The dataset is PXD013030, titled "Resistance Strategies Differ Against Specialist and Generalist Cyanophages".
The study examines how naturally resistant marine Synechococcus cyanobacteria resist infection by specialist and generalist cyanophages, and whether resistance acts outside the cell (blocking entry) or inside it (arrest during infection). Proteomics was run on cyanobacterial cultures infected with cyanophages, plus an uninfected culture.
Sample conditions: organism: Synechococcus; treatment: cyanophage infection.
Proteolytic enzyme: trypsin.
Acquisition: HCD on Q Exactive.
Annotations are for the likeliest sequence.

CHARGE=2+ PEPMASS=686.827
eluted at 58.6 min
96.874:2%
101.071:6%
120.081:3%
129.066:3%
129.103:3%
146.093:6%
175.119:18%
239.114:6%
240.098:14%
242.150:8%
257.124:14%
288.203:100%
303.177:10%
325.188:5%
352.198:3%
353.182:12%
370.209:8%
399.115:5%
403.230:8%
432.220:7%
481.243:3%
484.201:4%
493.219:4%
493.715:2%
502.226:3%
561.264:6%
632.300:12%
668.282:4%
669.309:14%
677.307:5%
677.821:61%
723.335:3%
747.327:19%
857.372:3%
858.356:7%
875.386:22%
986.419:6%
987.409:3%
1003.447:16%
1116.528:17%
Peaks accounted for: a1 at 101.07; y1 at 175.12; b2-H2O at 239.11; b2-NH3 at 240.10; internal QL at 242.15; b2 at 257.12; y2 at 303.18; b3-H2O at 352.20; b3-NH3 at 353.18; b3 at 370.21; y3 at 432.22; b4-NH3 at 481.24; y8-H2O^2 at 493.22; y8-NH3^2 at 493.72; y8^2 at 502.23; y4 at 561.26; y5 at 632.30; precursor-H2O^2 at 677.82; b6-H2O at 723.34; y6 at 747.33; y7-H2O at 857.37; y7-NH3 at 858.36; y7 at 875.39; y8-NH3 at 986.42; y8 at 1003.45; y9 at 1116.53
Peptide call: QQLQQDAEEQR 99%
Mods: none; Molecular formula: C54H89N19O23; Matched intensity: 64%; Bond coverage: 9 of 10; Precursor neutral mass: 1371.639 Da